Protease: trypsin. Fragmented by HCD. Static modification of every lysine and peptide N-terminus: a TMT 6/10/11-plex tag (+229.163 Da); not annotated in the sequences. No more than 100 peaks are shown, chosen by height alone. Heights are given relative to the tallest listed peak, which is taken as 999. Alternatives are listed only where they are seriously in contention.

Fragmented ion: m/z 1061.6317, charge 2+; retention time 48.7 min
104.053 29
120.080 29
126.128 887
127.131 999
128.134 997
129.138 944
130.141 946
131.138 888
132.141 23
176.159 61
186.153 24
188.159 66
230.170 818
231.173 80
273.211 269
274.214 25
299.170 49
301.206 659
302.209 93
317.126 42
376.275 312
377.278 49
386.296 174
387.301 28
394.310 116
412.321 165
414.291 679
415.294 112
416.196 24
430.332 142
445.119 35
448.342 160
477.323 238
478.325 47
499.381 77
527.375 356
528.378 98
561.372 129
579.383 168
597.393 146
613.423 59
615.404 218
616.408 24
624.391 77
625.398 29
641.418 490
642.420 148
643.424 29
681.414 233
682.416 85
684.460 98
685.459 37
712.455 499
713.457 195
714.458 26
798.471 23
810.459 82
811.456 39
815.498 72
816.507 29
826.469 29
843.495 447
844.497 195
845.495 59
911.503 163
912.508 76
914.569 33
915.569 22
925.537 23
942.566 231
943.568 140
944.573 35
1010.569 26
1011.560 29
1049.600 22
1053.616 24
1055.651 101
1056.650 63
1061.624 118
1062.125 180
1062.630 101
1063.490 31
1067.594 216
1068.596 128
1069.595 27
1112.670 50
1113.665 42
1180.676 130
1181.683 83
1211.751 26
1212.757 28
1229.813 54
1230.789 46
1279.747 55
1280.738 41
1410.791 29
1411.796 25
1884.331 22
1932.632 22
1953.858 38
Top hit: ALLNAMVIGVTEGFTK (confidence 0.99)
Precursor error: +10.1 ppm; Explained intensity: 89%; Bond coverage: 15 of 15; Residues whose order the peaks leave open: none
What each peak is: 104.053 immonium M, 120.080 immonium F, 126.128 tag reporter, 127.131 tag reporter, 128.134 tag reporter, 129.138 tag reporter, 130.141 tag reporter, 131.138 tag reporter, 132.141 tag reporter isotope, 230.170 whole tag, 231.173 whole tag isotope, 273.211 a1, 274.214 a1 isotope, 299.170 LNA internal, 301.206 b1, 302.209 b1 isotope, 317.126 NAM internal, 376.275 y1, 377.278 y1 isotope, 386.296 a2, 387.301 a2 isotope, 414.291 b2, 415.294 b2 isotope, 416.196 NAMV internal, 477.323 y2, 478.325 y2 isotope, 499.381 a3, 527.375 b3, 528.378 b3 isotope, 613.423 a4, 624.391 y3, 625.398 y3 isotope, 641.418 b4, 642.420 b4 isotope, 643.424 b4 2nd isotope, 681.414 y4, 682.416 y4 isotope, 684.460 a5, 685.459 a5 isotope, 712.455 b5, 713.457 b5 isotope, 714.458 b5 2nd isotope, 810.459 y5, 811.456 y5 isotope, 815.498 a6, 816.507 a6 isotope, 826.469 b6-NH3, 843.495 b6, 844.497 b6 isotope, 845.495 b6 2nd isotope, 911.503 y6, 912.508 y6 isotope, 914.569 a7, 915.569 a7 isotope, 925.537 b7-NH3, 942.566 b7, 943.568 b7 isotope, 944.573 b7 2nd isotope, 1010.569 y7, 1055.651 b8, 1056.650 b8 isotope, 1061.624 precursor++, 1062.125 precursor++ isotope, 1062.630 precursor++ 2nd isotope, 1067.594 y8, 1068.596 y8 isotope, 1069.595 y8 2nd isotope, 1112.670 b9, 1113.665 b9 isotope, 1180.676 y9, 1181.683 y9 isotope, 1279.747 y10, 1410.791 y11, 1411.796 y11 isotope